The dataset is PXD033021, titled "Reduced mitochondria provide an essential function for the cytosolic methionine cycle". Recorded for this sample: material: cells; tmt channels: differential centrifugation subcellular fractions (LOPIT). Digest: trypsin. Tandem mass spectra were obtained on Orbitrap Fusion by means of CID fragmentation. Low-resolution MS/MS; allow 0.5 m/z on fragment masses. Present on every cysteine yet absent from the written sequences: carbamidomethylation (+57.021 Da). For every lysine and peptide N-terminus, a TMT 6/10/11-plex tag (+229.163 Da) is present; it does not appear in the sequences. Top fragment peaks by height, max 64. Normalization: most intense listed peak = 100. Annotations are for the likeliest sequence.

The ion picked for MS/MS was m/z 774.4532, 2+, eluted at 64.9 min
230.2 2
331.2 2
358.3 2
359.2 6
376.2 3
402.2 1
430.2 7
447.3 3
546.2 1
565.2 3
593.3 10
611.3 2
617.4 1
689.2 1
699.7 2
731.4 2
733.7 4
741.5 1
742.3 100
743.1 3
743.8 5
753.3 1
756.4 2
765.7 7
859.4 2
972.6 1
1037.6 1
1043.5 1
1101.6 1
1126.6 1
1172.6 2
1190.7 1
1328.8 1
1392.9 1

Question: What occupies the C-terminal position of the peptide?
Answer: It is lysine (K).

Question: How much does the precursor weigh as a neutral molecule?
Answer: Taking the proton mass 1.00728 off the m/z and then multiplying by 2 gives 1546.892 Da.

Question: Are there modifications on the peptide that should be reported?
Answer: Reportable modification: yes; oxidation on M2.

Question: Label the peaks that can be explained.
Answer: 376.2 y1; 447.3 y2; 617.4 y4; 859.4 y6; 359.2 y1-NH3

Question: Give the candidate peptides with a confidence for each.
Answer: QM[Oxidation]AIQNAVAK
Posterior probability: 0.99
Competing matches: nothing close